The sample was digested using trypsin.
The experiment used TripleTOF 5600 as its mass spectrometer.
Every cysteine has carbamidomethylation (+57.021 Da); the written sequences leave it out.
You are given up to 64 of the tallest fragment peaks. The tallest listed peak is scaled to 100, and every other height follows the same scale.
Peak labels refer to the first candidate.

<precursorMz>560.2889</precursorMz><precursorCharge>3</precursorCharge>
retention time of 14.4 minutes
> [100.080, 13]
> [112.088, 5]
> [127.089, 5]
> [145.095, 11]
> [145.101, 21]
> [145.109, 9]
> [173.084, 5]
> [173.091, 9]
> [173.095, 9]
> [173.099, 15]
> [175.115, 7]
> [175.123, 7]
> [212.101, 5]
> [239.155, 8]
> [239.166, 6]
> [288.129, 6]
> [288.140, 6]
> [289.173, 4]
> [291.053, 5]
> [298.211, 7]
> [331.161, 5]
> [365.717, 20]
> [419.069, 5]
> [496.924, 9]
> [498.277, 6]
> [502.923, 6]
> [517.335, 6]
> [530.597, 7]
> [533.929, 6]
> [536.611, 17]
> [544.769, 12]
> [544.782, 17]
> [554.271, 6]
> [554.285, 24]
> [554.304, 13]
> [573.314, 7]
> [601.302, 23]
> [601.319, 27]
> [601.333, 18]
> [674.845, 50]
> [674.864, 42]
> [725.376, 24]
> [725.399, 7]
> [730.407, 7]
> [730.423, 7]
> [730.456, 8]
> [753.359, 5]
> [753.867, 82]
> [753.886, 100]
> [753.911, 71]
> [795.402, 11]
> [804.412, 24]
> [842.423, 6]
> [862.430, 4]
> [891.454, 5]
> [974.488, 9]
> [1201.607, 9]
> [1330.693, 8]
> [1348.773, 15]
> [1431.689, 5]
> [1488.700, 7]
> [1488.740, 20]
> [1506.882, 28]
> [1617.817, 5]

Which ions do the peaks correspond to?
y6 730.423, y6^2 365.717, y8 +ED 974.488, y9^2 +N 544.782, y10 +L 1201.607, y10^2 601.319, y11^2 +F 674.845, y12^2 +T 725.376, y13^2 +G 753.886, y13^3 502.923, y14^2 +T 804.412, y14^3 536.611, b2 +AT 173.091, b4 +GT 331.161, y4-NH3 498.277, y11-H2O 1330.693, y13-H2O 1488.740, y14-H2O^2 795.402, b3-H2O 212.101, b6-H2O 573.314, a2 145.095, precursor-H2O^3 554.285, immonium R-NH3 112.088

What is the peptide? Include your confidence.
ATGTFLNEDKSPSRR
ID confidence: 99%
Runners-up: none in contention